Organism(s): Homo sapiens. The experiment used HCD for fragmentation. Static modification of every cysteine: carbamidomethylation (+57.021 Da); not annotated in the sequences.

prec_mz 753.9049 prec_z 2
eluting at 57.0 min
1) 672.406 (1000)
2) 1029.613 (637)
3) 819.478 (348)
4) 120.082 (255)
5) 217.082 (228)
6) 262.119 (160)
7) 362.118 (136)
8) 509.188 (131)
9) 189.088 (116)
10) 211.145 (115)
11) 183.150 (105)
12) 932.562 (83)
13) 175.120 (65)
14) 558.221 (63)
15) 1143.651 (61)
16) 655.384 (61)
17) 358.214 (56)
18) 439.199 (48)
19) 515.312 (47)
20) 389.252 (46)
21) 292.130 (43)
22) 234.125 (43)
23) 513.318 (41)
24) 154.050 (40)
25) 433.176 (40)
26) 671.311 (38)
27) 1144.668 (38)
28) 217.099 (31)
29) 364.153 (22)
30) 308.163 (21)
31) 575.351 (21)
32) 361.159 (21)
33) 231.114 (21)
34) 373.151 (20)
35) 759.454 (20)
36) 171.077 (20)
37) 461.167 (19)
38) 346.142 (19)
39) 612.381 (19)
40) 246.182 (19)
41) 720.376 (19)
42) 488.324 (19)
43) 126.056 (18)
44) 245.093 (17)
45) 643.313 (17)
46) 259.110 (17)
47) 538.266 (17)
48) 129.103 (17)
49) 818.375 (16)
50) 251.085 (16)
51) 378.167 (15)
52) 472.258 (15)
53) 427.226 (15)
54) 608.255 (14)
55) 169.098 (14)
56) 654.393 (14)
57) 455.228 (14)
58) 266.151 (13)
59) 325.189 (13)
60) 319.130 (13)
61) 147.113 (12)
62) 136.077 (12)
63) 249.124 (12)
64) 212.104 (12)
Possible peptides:
* SEFNPLFPSVTLR | 0.99
Formula: C70H107N17O20
Explained intensity: 79%
Precursor neutral mass: 1505.795 Da
Stretches of unproven order: S1-E2, T11-L12
Fragment ions:
* 175.120 = y1
* 389.252 = y3
* 488.324 = y4
* 575.351 = y5
* 672.406 = y6
* 819.478 = y7
* 932.562 = y8
* 1029.613 = y9
* 515.312 = y9^2
* 1143.651 = y10
* 217.082 = b2
* 364.153 = b3
* 654.393 = y6-18
* 655.384 = y6-17
* 346.142 = b3-18
* 461.167 = b4-17
* 558.221 = b5-17
* 671.311 = b6-17
* 818.375 = b7-17
* 189.088 = a2
* 183.150 = int(PL-28)
* 211.145 = int(PL)
* 212.104 = int(NP)
* 234.125 = int(FN-28)
* 262.119 = int(FN)
* 325.189 = int(NPL)
* 358.214 = int(PLF)
* 472.258 = int(FNPL)
* 120.082 = imm F